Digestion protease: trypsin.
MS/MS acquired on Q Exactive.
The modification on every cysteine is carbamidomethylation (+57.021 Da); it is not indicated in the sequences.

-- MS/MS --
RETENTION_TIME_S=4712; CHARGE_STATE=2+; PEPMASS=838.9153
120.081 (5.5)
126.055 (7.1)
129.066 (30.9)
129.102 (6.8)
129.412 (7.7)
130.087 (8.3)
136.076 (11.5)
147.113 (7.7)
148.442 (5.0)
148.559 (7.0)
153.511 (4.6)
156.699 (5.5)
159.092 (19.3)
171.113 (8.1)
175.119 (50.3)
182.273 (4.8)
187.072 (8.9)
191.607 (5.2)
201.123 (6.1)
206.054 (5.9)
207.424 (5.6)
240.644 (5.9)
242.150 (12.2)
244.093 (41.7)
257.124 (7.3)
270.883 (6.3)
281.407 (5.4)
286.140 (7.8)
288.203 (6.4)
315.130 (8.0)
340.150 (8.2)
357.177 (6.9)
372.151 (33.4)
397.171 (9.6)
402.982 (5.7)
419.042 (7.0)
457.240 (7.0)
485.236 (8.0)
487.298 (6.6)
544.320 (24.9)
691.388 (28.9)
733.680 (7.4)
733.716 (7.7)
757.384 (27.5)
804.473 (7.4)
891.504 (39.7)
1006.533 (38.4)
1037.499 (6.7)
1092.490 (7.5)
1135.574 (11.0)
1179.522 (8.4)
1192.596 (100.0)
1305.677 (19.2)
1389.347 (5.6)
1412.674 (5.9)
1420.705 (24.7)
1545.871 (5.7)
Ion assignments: [(120.081, "Imm-F"), (129.066, "b2"), (171.113, "int. LG"), (175.119, "y1"), (187.072, "int. GE"), (201.123, "int. SL"), (244.093, "int. QD"), (257.124, "b3"), (286.140, "int. DLG"), (288.203, "y2"), (315.130, "int. AQD"), (357.177, "int. QDL"), (372.151, "b4"), (457.240, "a5"), (485.236, "b5"), (487.298, "y4"), (544.320, "y5"), (691.388, "y6"), (804.473, "y7"), (891.504, "y8"), (1006.533, "y9"), (1135.574, "y10"), (1192.596, "y11"), (1305.677, "y12"), (1420.705, "y13")]
Peptide: GAQDLGEDSLFGQALR, probability 0.99
Theoretical neutral mass: 1675.8166 Da | Mass error: -0.3 ppm | Explained intensity: 68% | Order not shown by the fragments: G1-A2, Q13-A14